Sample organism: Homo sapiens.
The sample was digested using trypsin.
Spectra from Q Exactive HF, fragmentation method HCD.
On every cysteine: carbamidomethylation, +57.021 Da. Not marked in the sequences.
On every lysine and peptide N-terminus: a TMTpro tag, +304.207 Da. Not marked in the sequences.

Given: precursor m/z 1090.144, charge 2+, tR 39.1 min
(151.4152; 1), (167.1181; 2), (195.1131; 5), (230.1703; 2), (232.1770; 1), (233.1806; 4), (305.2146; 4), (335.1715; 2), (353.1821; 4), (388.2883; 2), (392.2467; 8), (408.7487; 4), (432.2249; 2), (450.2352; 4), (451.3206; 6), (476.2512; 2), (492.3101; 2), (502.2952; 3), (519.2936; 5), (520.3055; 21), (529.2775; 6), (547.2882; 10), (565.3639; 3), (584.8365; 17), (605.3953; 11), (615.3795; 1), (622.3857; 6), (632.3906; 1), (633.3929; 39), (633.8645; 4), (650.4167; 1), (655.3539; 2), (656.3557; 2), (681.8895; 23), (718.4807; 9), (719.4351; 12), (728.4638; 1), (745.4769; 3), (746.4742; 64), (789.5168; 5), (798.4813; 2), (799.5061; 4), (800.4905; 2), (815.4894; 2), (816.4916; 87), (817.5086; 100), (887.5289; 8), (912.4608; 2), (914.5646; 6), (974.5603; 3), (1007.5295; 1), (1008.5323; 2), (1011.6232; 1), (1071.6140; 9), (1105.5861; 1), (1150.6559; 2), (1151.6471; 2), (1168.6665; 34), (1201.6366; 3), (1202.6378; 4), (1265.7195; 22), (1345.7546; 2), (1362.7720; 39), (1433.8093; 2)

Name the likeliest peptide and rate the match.
1. SQLLAPPPPSAPPGNK, probability 99%

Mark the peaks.
internal PP-CO: 167.1181
internal PP: 195.1131
whole tag: 305.2146
internal PPSA: 353.1821
b1: 392.2467
internal PPPSA: 450.2352
y1: 451.3206
internal PPPPS: 476.2512
a2: 492.3101
b2-H2O: 502.2952
b2: 520.3055
internal PPPPSA: 547.2882
y2: 565.3639
y9 2+: 584.8365
a3: 605.3953
b3-H2O: 615.3795
y3: 622.3857
b3: 633.3929
y11 2+: 681.8895
a4: 718.4807
y4: 719.4351
b4-H2O: 728.4638
b4: 746.4742
a5: 789.5168
b5-H2O: 799.5061
b5-NH3: 800.4905
y5: 816.4916
b5: 817.5086
y6: 887.5289
b6: 914.5646
y7: 974.5603
b7: 1011.6232
y8: 1071.6140
y9-H2O: 1150.6559
y9-NH3: 1151.6471
y9: 1168.6665
y10: 1265.7195
y11: 1362.7720
y12: 1433.8093